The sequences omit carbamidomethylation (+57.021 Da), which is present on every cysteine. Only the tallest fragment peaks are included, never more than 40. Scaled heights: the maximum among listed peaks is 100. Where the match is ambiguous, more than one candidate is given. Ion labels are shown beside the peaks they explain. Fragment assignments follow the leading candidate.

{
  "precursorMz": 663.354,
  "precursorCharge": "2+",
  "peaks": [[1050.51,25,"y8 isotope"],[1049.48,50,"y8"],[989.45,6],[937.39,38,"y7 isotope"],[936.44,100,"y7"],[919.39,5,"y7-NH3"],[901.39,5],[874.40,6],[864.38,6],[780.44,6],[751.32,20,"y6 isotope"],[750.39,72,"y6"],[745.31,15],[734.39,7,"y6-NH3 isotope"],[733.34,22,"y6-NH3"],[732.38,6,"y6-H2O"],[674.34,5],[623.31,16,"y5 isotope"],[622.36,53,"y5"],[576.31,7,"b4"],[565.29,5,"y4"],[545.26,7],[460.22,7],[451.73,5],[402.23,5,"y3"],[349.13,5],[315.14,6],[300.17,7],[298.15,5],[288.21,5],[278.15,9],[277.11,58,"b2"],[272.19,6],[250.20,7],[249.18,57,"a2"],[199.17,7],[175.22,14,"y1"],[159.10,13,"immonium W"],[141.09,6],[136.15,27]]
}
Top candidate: YLIWQGYQVR
ID confidence: almost certain, 99%
Also possible: none close
Modified residues: none | Monoisotopic mass: 1324.6928 Da | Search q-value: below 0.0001 | From protein: Cysteine--tRNA ligase (cysS, Q10XJ9) | Protein positions: 54-63

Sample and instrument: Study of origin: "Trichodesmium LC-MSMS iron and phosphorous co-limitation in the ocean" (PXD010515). The sample derives from Trichodesmium erythraeum IMS101. Recorded for this sample: strain: IMS101. Proteolysis was carried out with trypsin. Instrument for these spectra: Orbitrap Fusion. Fragments were measured at unit resolution, so match them within 0.5 m/z.